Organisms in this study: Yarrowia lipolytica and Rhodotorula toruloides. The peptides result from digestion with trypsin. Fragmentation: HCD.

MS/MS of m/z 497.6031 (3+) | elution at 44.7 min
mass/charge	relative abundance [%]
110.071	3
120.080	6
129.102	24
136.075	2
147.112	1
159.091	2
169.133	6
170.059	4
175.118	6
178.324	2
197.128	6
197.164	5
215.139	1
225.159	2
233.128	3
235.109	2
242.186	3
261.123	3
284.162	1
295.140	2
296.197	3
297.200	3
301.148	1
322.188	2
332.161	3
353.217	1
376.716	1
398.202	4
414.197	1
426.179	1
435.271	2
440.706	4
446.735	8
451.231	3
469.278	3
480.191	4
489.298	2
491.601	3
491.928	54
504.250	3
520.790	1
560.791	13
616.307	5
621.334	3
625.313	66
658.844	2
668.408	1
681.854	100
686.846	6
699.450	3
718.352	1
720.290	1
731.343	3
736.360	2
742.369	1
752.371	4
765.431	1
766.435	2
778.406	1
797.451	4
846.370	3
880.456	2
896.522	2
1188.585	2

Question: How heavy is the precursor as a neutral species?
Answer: 1489.787 Da [(m/z − 1.00728) × 3].

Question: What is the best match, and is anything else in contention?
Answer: KLEIDRDAVFER (0.99)

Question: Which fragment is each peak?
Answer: 681.854 (y11++) | 625.313 (y10++) | 491.928 (p-NH3+++) | 560.791 (y9++) | 446.735 (y7++) | 175.118 (y1) | 120.080 (F immonium) | 616.307 (y10-H2O++) | 242.186 (b2) | 621.334 (y5) | 451.231 (y3) | 491.601 (p-H2O+++) | 504.250 (y8++) | 736.360 (y6) | 658.844 (b11++) | 225.159 (b2-NH3) | 718.352 (y6-H2O) | 353.217 (b3-H2O) | 520.790 (b9++)

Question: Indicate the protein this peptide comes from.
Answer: DNA polymerase (FGENESH: predicted gene_1.226, A0A0K3C7E2, Rhodotorula toruloides), residues 1133 to 1144 (shared; other genes: 3).

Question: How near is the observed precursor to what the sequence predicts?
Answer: The m/z should be 497.6036 in theory, so the error is -1.0 ppm.